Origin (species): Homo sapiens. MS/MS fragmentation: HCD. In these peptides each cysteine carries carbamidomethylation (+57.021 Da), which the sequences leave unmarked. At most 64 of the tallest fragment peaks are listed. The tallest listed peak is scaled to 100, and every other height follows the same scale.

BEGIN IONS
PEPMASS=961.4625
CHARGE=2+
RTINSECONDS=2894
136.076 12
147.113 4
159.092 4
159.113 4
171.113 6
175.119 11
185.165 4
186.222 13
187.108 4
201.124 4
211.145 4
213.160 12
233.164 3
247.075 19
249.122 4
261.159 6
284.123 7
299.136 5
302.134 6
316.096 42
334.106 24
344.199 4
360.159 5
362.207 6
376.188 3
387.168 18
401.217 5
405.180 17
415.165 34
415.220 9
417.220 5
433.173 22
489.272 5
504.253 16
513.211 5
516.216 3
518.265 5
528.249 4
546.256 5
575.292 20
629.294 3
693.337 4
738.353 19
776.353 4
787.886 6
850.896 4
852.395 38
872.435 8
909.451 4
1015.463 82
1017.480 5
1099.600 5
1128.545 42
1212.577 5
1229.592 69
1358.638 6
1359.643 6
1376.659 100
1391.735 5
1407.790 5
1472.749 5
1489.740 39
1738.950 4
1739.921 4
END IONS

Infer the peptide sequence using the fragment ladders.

The 2+ precursor at m/z 961.4625 corresponds to a neutral mass of 1920.910 Da.

y series from the C-terminal end, starting value H2O + H+ (19.018):
y1 175.119: +156.101 = R
y3 417.220: +242.101 = possibly N + Q (order not shown)
y4 504.253: +87.033 = S
y5 575.292: +71.039 = A
y6 738.353: +163.061 = Y
y7 852.395: +114.042 = N
y8 1015.463: +163.068 = Y
y9 1128.545: +113.082 = L/I
y10 1229.592: +101.047 = T
y11 1376.659: +147.067 = F
y12 1489.740: +113.081 = L/I
From the final y ion to the full peptide (MH+): 432.18 = a stretch that the mass alone does not identify

b ladder as read from the N-terminus, with a proton (1.007) as the base:
b2 247.075: +246.068 = possibly D + M (order not shown)
b3 334.106: +87.031 = S
b4 433.173: +99.067 = V
b5 546.256: +113.083 = L/I

So far the sequence reads <gap 246.068>SVLFTLYNYAS<gap 242.101>R, with masses in place of the unread parts. Mass does not tell L from I, so L stands for either.

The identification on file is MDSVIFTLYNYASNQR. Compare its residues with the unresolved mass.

MD weighs 246.067, for the gap of 246.068.
NQ weighs 242.102, for the gap of 242.101.
Whole peptide: calculated 1920.904 Da, measured 1920.910.

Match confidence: very high, 99%
Peaks accounted for: y1 = 175.12; y3 = 417.22; y4 = 504.25; y5 = 575.29; y6 = 738.35; y7 = 852.40; y8 = 1015.46; y9 = 1128.55; y10 = 1229.59; y11 = 1376.66; y12 = 1489.74; b2 = 247.08; b3 = 334.11; b4 = 433.17; b5 = 546.26; y10-NH3 = 1212.58; y11-H2O = 1358.64; y11-NH3 = 1359.64; b3-H2O = 316.10; b4-H2O = 415.17; b5-H2O = 528.25; a4 = 405.18; a5 = 518.27; internal-SV-CO = 159.11; internal-VI-CO = 185.17; internal-SV = 187.11; internal-VI = 213.16; internal-IF-CO = 233.16; internal-FT = 249.12; internal-IF = 261.16; internal-DSV-H2O = 284.12; internal-DSV = 302.13; internal-IFT-H2O = 344.20; internal-IFT = 362.21; internal-DSVI = 415.22; imm. Y = 136.08